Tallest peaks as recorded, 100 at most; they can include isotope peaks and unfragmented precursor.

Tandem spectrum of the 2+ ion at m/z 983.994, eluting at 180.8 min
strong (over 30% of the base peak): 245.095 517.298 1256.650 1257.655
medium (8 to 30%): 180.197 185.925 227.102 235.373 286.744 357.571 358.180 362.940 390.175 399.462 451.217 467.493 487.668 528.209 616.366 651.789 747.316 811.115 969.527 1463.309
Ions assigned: 358.180 is PM[+15.9949]L internal | 451.217 is b4 | 517.298 is y4 | 528.209 is PWDE internal | 616.366 is y5 | 1256.650 is y10 | 1257.655 is y10 iso1
First choice: [-17.0265]-QLEPM[+15.9949]LPWDELVLQEK (fairly high)
Calculated mass: 1965.9758 Da
Explained intensity: 39%
Bonds covered: 4 of 15
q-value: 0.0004
Measured neutral mass: 1965.973 Da
Order not shown by the fragments: Q1-P4, M5-L6, P7-L11, L13-K16

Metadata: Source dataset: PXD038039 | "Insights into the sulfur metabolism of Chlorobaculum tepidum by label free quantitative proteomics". Sample from Chlorobaculum tepidum TLS. Sample conditions: material: whole cell lysate; time: 40 hours post incubation. The peptides result from digestion with trypsin. These are HCD spectra.